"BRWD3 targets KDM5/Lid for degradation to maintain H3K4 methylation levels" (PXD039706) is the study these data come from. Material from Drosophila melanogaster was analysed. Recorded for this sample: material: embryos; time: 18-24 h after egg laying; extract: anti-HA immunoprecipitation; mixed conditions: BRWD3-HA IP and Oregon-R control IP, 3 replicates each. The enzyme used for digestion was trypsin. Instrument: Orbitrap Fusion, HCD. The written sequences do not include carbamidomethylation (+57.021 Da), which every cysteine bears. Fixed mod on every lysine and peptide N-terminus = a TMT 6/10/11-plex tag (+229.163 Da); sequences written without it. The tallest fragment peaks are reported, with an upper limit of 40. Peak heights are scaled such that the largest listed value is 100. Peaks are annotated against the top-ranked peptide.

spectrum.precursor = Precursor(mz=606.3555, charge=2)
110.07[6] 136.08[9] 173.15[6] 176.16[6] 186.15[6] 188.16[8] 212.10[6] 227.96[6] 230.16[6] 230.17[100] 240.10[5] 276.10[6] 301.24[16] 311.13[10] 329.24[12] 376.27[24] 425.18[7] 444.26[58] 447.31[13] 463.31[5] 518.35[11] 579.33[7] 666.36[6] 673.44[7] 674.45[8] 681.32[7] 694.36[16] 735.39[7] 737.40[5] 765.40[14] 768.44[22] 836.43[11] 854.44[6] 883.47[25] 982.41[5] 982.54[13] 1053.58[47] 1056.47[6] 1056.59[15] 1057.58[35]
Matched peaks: y1 +K 376.27; y2 +A 447.31; y3 +A 518.35; y5 +YS 768.44; y6 +D 883.47; b1 +V 329.24; b2 +D 444.26; b4 +YS 694.36; b5 +A 765.40; b6 +A 836.43; a1 301.24; a3 579.33; a4 666.36; a5 737.40; imm. Y 136.08; whole tag 230.17
Best candidate: VDYSAAK
Confidence: near certain
Mods: only the fixed ones; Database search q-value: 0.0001; Precursor neutral mass: 1210.696 Da; Residues the ladder does not order: Y3-S4